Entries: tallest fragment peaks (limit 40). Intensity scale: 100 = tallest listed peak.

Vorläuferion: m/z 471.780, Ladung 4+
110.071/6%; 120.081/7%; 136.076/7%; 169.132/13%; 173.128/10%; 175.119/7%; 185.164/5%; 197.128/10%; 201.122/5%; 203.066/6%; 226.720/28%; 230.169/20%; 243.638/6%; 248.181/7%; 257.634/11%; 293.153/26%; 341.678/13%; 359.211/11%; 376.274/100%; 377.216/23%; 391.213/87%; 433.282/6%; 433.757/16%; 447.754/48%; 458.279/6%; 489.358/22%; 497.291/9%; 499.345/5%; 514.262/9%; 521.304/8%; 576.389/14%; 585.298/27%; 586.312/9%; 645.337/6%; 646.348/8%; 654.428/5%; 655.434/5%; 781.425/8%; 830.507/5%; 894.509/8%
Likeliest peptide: [+229.1629]-M[+15.9949]HAPVLVLSDSLK[+229.1629] [firm, 99%]
PTMs: a TMT 6/10/11-plex tag on the N-terminus, oxidation on M1 and a TMT 6/10/11-plex tag on K13
Chemical formula: C79[13C]8H148N18[15N]2O23S
Calculated mass: 1883.0956 Da
Share of listed intensity explained: 74%
Neutral mass: 1883.091 Da
Order not shown by the fragments: M1-H2, L8-D10
Fragment annotation: imm H at 110.07, int(PV-CO) at 169.13, int(LS-CO) at 173.13, int(PV) at 197.13, int(LS) at 201.12, int(SD) at 203.07, cleaved tag at 230.17, b2 2+ at 257.63, b3 2+ at 293.15, b4 2+ at 341.68, y1 at 376.27, b5 2+ at 391.21, b6 2+ at 447.75, y2 at 489.36, b7 2+ at 497.29, b2 at 514.26, b3-CH4SO at 521.30, y3 at 576.39, b3 at 585.30, b5 at 781.43, b6-CH4SO at 830.51, b6 at 894.51

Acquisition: Organism(s): Arabidopsis thaliana. The proteins underwent trypsin digestion. The instrument in this experiment was Q Exactive; ions were fragmented by HCD.